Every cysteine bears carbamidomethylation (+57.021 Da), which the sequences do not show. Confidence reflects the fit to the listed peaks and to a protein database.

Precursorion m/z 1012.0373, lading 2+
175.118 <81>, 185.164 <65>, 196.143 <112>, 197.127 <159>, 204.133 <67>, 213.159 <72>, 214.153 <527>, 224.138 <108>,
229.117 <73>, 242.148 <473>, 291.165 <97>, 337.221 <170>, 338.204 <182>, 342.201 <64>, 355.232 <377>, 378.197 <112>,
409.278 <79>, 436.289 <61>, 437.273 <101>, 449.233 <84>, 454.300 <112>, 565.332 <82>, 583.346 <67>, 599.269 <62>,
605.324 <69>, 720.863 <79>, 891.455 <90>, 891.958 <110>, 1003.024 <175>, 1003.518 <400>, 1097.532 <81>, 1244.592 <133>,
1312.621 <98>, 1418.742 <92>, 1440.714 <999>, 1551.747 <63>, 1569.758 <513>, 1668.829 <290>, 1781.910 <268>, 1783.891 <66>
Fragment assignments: no ion series assigned
Possible identities: none found

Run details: The peptides come from proteins digested with trypsin. Source instrument: Q Exactive.